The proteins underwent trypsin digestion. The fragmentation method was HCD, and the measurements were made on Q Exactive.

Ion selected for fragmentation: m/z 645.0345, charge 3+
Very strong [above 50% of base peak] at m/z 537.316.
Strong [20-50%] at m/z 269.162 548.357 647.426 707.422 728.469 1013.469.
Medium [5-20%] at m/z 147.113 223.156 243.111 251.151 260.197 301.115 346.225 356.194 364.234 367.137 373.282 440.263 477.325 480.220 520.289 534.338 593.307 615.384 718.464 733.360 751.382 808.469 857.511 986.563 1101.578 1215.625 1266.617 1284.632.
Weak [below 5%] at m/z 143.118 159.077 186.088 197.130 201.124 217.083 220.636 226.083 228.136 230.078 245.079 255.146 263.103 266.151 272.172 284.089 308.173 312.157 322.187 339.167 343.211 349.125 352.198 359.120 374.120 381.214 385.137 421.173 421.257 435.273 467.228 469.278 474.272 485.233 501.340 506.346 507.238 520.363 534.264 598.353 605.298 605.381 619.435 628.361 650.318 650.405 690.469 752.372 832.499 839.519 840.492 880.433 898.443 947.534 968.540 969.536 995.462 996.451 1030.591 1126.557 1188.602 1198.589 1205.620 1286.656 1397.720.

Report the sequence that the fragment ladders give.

The 3+ precursor ion, m/z 645.0345, has neutral mass 1932.082 Da.

y series, reading in from the C-terminus, initial value water plus a proton (19.018):
y1 147.113: +128.095 = K
y2 260.197: +113.084 = L/I
y3 373.282: +113.085 = L/I
y4 501.340: +128.058 = Q
y5 615.384: +114.044 = N
y6 728.469: +113.085 = L/I
y7 857.511: +129.042 = E
y8 986.563: +129.052 = E
y9 1101.578: +115.015 = D
y10 1215.625: +114.047 = N
y11 1286.656: +71.031 = A
The whole peptide (MH+) lies 646.43 above the last y ion, matching an unassigned stretch

Starting from a proton (1.007), the b series reads from the N-terminus:
b2 251.151: +250.144 = perhaps H + L/I (order unknown)
b3 364.234: +113.083 = L/I
b4 477.325: +113.091 = L/I
b5 548.357: +71.032 = A
b6 647.426: +99.069 = V
b7 718.464: +71.038 = A
b8 832.499: +114.035 = N
b9 947.534: +115.035 = D
b11 1205.620: +258.086 = a mass that would fit E + E

From these steps alone: (250.144 Da)LLAVANDEELNQLLK. I and L are not distinguished.

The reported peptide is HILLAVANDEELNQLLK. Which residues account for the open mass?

Gap 250.144 -> HI (250.143)
The whole peptide comes to 1932.068 Da, against 1932.082 measured.

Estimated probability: 99%
Peaks accounted for:
147.113 → y1
223.156 → a2
251.151 → b2
260.197 → y2
301.115 → internal AND
346.225 → b3-H2O
356.194 → internal LNQ
359.120 → internal NDE
364.234 → b3
373.282 → y3
374.120 → internal DEE
469.278 → internal LNQL
474.272 → b9++
477.325 → b4
485.233 → internal ELNQ
501.340 → y4
520.363 → a5
548.357 → b5
598.353 → y5-NH3
615.384 → y5
619.435 → a6
647.426 → b6
690.469 → a7
718.464 → b7
728.469 → y6
832.499 → b8
840.492 → y7-NH3
857.511 → y7
947.534 → b9
968.540 → y8-H2O
969.536 → y8-NH3
986.563 → y8
1101.578 → y9
1188.602 → b11-NH3
1198.589 → y10-NH3
1205.620 → b11
1215.625 → y10
1286.656 → y11
Probably co-isolated: DNHLLGTFDLTGIPPAPR [z=3] - b2 230.078, y2 272.172, y3 343.211, b3 367.137, y4 440.263, b4 480.220, y5 537.316, b5 593.307, y6 650.405, y7 707.422, y8 808.469, b8 898.443, b9 1013.469, b10 1126.557, b12 1284.632, b13 1397.720